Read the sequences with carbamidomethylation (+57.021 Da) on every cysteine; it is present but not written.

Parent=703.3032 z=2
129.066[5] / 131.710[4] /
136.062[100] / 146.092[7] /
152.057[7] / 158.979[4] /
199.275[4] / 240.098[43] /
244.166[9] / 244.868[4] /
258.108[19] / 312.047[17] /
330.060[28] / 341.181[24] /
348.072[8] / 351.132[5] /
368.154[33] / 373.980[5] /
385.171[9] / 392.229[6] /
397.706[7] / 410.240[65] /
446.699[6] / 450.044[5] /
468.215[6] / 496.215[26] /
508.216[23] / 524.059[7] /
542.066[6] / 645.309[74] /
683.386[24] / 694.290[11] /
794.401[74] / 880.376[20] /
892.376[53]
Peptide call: QQQEPTGEPS[+79.9663]PK (fairly confident)
Formula: C55H89N16O25P; Error: -0.3 ppm; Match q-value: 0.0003; Protein match: High mobility group protein HMGI-C (HMGA2, P52926); Position in protein: 35-46; Order not shown by the fragments: Q1-E4, P5-T6, G7-E8, P9-S10, P11-K12
Peaks accounted for:
m/z 240.098: b2-NH3
m/z 244.166: y2
m/z 258.108: QE internal
m/z 368.154: b3-NH3
m/z 385.171: EPTG internal
m/z 397.706: y8-H3PO4(2+)
m/z 410.240: y4-H3PO4
m/z 446.699: y8(2+)
m/z 496.215: b4-H2O
m/z 508.216: y4
m/z 694.290: y6
m/z 794.401: y8-H3PO4
m/z 880.376: b8-H2O
m/z 892.376: y8

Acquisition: The sample originates from Homo sapiens. Protease used: trypsin. The experiment used Q Exactive Plus as its mass spectrometer.